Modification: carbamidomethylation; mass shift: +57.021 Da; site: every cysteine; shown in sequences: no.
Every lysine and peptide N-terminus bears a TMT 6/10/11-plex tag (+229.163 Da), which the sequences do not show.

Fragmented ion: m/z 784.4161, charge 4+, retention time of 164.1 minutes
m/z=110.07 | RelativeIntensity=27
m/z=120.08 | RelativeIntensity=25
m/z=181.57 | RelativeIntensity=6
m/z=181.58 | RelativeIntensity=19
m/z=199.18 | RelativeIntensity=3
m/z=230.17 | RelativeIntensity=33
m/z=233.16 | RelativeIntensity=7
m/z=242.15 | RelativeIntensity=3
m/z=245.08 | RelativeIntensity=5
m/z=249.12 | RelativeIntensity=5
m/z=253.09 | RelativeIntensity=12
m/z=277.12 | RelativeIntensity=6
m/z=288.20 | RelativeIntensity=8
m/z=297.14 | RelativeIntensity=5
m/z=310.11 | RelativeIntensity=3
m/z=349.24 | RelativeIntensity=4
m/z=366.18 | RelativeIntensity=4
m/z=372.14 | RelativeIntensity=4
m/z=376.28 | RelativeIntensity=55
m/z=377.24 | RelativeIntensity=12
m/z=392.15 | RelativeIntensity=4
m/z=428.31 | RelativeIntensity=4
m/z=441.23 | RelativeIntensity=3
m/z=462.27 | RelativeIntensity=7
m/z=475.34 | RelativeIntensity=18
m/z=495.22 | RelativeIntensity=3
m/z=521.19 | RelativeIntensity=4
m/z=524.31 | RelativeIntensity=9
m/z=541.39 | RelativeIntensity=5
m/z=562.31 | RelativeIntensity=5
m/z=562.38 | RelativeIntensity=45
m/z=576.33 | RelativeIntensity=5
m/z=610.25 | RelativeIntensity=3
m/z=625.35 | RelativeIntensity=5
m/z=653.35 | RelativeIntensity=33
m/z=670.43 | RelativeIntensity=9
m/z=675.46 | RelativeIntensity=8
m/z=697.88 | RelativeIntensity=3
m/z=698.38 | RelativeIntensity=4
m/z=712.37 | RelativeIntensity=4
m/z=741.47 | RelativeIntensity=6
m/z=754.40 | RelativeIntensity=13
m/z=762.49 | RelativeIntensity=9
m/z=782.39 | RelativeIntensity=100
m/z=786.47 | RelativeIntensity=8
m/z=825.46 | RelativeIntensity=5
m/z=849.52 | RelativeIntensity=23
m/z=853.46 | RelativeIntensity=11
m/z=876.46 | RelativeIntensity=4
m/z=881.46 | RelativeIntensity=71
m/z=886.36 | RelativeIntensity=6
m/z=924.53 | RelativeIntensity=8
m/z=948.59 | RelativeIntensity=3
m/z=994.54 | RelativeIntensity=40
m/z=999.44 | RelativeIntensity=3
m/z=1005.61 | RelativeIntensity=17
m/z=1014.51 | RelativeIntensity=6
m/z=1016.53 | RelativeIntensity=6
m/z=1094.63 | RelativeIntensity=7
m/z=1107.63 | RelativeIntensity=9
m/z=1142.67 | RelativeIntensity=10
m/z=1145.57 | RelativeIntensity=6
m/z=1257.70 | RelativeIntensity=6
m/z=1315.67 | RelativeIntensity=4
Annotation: 110.07 H immonium, 120.08 F immonium, 230.17 cleaved tag, 245.08 internal-ED, 249.12 internal-FE-CO, 253.09 internal-HD, 277.12 internal-FE, 310.11 internal-DHG, 349.24 a1, 366.18 internal-LHD, 376.28 y1, 377.24 b1, 392.15 internal-FED, 475.34 y2, 495.22 internal-DELH, 521.19 internal-FEDE, 524.31 b2, 562.38 y3, 625.35 a3, 653.35 b3, 675.46 y4, 697.88 y11^2, 698.38 y11^2 13C, 754.40 a4, 762.49 y5, 782.39 b4, 849.52 y6, 853.46 a5, 876.46 y14^2, 881.46 b5, 948.59 y7, 994.54 b6, 1005.61 y8, 1014.51 y16^2, 1107.63 b7, 1142.67 y9, 1257.70 y10
Likeliest peptide: FFEEVLLFEDELHDHGVSSLSVK
Assignment confidence: 0.99
Chemical formula: C139[13C]8H222N30[15N]2O43
Calculated monoisotopic mass: 3133.6378 Da
Error: -0.8 ppm
Matched intensity: 80%
Bonds covered: 19 of 22
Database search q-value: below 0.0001
Precursor neutral mass: 3133.635 Da
Residues whose order the peaks leave open: F8-E9, D10-L12

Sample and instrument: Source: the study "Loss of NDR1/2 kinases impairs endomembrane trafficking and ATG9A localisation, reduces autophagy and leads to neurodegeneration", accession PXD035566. This one is from Mus musculus. Experimental condition: strain: C57BL/6J background; material: hippocampus; time: postnatal day 20; extract: total proteome (phospho-enrichment flow-through), high-pH reversed-phase fraction; tmt mix: 5 control and 5 Ndr1/2 double knockout hippocampi; fraction: high-pH fraction 4. The digest was prepared with trypsin. For these measurements the instrument was Orbitrap Eclipse and fragmentation was done by HCD.